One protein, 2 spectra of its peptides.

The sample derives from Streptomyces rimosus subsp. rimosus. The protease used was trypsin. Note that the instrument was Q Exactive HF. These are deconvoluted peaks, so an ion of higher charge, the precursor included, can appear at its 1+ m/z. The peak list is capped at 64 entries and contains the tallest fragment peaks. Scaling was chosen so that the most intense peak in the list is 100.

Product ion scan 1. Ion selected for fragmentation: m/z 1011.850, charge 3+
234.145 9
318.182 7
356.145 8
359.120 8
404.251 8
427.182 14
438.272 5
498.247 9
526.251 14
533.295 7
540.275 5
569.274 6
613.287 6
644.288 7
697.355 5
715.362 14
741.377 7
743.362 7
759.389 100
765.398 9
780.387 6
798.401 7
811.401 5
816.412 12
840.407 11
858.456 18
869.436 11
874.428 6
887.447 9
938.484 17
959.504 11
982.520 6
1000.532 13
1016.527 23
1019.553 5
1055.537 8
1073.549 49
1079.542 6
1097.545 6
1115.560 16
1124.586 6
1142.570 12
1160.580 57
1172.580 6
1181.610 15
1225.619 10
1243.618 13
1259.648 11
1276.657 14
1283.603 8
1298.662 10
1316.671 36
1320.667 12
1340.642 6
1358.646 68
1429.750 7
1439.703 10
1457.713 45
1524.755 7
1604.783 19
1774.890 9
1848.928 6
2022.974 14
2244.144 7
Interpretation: AGLSGSLETALDGADVFIGVSGGTVPEEAVSK (99%)
Interpreted peaks:
234.145 → y2
318.182 → internal FIG
356.145 → internal PEE
359.120 → internal DGAD
404.251 → y4
427.182 → internal PEEA
526.251 → internal PEEAV
533.295 → y5
613.287 → internal PEEAVS
697.355 → b8-H2O
715.362 → b8
741.377 → y7-H2O
759.389 → y7
798.401 → b9-H2O
816.412 → b9
858.456 → y8
869.436 → b10-H2O
887.447 → b10
959.504 → y9
982.520 → b11-H2O
1000.532 → b11
1016.527 → y10
1055.537 → y11-H2O
1073.549 → y11
1097.545 → b12-H2O
1115.560 → b12
1142.570 → y12-H2O
1160.580 → y12
1172.580 → b13
1243.618 → b14
1259.648 → y13
1298.662 → y14-H2O
1316.671 → y14
1340.642 → b15-H2O
1358.646 → b15
1429.750 → y15
1439.703 → b16-H2O
1457.713 → b16
1604.783 → b17
1774.890 → b19

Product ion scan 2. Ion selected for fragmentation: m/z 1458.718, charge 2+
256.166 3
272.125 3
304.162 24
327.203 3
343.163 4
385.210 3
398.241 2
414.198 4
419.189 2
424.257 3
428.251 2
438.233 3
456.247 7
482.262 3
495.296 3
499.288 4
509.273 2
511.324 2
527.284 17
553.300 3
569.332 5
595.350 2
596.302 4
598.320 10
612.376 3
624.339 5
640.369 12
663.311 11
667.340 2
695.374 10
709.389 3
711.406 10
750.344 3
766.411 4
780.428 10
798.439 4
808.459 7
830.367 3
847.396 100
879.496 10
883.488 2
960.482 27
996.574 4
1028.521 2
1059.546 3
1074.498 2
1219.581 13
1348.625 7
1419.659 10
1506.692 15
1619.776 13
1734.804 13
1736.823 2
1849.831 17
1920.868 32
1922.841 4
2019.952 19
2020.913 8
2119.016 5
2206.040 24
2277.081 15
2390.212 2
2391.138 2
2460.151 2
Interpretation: LAAAEALASVVADDLSAEC[Carbamidomethyl]VIPSPFDER (99%)
Interpreted peaks:
256.166 → b3
272.125 → internal AAE
304.162 → y2
327.203 → b4
343.163 → internal AAAE
385.210 → internal AEAL
419.189 → y3
428.251 → a5
438.233 → b5-H2O
456.247 → b5
499.288 → a6
509.273 → b6-H2O
527.284 → b6
612.376 → a7
640.369 → b7
663.311 → y5
711.406 → b8
750.344 → y6
780.428 → b9-H2O
798.439 → b9
830.367 → y7-NH3
847.396 → y7
879.496 → b10-H2O
960.482 → y8
996.574 → b11
1059.546 → y9
1219.581 → y10
1348.625 → y11
1419.659 → y12
1506.692 → y13
1619.776 → y14
1734.804 → y15
1849.831 → y16
1920.868 → y17
2019.952 → y18
2119.016 → y19
2206.040 → y20
2277.081 → y21

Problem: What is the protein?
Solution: NAD-dependent malic enzyme (SRIMR7_13035, A0ABY3YYS3).

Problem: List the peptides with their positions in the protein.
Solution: AGLSGSLETALDGADVFIGVSGGTVPEEAVSK (274-305), LAAAEALASVVADDLSAECVIPSPFDER (372-399).

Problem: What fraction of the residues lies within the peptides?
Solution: 14% of the protein: 60 of 420 residues.